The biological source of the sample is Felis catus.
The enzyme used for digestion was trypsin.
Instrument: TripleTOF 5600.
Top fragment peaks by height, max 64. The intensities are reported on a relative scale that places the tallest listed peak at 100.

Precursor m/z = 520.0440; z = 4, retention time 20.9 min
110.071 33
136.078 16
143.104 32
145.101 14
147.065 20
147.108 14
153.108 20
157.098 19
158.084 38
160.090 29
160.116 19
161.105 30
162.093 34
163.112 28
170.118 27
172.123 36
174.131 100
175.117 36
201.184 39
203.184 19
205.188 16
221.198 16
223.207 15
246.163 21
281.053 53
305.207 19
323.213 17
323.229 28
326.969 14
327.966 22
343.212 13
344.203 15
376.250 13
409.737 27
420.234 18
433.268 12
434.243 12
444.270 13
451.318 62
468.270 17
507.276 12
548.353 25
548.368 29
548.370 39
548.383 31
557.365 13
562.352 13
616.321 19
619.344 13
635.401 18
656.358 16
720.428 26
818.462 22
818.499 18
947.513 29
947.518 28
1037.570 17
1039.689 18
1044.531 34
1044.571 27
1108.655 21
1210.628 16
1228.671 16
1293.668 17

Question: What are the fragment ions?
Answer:
- y1, 451.318
- y2, 548.370
- y3, 635.401
- b4, 818.462
- b4^2, 409.737
- b5, 947.513
- b6, 1044.571
- b2-17, 557.365
- b3-18^2, 343.212
- b8-18, 1210.628
- b9-18^2, 656.358

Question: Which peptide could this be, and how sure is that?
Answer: (+304.21)-RLEDEPPSTLSPK(+304.21) (0.90)

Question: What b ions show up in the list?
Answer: b4, b5 and b6.